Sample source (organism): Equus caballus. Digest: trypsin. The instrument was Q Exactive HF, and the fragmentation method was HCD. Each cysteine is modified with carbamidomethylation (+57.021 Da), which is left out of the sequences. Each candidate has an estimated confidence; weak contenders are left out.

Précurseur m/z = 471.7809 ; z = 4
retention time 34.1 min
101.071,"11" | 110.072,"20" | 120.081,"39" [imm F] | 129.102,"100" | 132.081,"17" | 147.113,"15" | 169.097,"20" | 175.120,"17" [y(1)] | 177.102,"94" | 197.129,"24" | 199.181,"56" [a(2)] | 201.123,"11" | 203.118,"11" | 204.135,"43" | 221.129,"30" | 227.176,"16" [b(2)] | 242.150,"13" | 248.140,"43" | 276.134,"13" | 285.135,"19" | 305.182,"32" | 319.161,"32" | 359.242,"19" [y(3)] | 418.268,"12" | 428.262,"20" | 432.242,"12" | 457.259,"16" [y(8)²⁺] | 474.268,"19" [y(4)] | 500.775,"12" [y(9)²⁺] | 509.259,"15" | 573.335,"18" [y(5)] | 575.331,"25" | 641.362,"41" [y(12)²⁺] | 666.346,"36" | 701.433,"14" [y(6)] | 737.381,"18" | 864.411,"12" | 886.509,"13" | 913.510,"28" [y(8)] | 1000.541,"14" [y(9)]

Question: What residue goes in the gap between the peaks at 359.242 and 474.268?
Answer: A gap of 115.026 fits aspartate (D), residue mass 115.027.

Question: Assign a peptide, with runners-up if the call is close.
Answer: LITFKPALSPDKVDALR
Probability correct: 99%